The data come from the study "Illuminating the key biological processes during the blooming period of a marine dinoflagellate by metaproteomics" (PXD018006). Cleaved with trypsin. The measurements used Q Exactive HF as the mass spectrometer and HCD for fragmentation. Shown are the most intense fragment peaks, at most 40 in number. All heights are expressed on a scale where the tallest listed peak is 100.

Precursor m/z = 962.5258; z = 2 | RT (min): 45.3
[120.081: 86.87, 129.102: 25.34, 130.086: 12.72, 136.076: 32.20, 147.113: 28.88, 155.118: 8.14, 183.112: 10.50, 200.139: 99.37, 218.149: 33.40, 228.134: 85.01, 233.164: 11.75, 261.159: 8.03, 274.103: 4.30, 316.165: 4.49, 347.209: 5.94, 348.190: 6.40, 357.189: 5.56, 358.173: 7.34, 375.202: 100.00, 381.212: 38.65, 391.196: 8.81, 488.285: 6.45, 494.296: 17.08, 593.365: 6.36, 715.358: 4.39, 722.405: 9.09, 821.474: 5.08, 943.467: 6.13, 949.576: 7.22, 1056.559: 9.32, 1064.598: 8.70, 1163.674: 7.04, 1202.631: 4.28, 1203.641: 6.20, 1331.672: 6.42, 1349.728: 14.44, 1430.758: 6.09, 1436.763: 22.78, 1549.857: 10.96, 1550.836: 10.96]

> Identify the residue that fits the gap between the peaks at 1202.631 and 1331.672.
The gap is 129.041, which matches glutamate (E), residue mass 129.043.

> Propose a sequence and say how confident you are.
NLFLSGEVDKVEVIYAK, 99%

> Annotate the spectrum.
120.081,imm F
129.102,y1-H2O
130.086,y1-NH3
136.076,imm Y
147.113,y1
200.139,a2
218.149,y2
228.134,b2
233.164,LF-CO internal
261.159,LF internal
274.103,SGE internal
347.209,a3
348.190,FLS internal
357.189,b3-H2O
358.173,b3-NH3
375.202,b3
381.212,y3
488.285,b4
494.296,y4
593.365,y5
722.405,y6
821.474,y7
949.576,y8
1064.598,y9
1163.674,y10
1202.631,b11
1203.641,b11 M+1
1331.672,b12
1349.728,y12
1430.758,b13
1436.763,y13
1549.857,y14